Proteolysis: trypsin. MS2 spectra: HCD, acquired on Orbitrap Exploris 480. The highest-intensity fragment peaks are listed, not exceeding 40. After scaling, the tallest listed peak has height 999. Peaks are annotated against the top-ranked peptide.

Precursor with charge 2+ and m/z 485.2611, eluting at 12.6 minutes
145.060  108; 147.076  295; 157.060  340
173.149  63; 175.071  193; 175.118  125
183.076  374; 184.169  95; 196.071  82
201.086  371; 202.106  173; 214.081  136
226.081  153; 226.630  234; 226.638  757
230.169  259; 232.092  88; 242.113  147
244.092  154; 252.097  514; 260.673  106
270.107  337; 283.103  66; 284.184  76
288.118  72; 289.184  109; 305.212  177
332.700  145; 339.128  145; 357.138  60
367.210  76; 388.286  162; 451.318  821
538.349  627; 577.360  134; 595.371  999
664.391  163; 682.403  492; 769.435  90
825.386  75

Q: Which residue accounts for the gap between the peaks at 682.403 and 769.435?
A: Between the peaks lies a gap of 87.032, matching serine (S), for which the residue mass is 87.032.

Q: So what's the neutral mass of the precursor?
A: 968.508 Da, from (m/z − 1.00728) × 2.

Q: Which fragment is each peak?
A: 145.060 [int SG], 147.076 [int SS-CO], 157.060 [int SS-H2O], 175.071 [int SS], 183.076 [b(2)-H2O], 201.086 [b(2)], 214.081 [int SSG-H2O], 232.092 [int SSG], 270.107 [b(3)-H2O], 288.118 [b(3)], 305.212 [tag ion], 332.700 [y(4)-H2O++], 357.138 [b(4)-H2O], 451.318 [y(1)], 538.349 [y(2)], 577.360 [y(3)-H2O], 595.371 [y(3)], 664.391 [y(4)-H2O], 682.403 [y(4)], 769.435 [y(5)]

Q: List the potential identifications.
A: [Acetyl]-ASSSGSK[TMTpro]
Reliability: 99%
Also possible: nothing close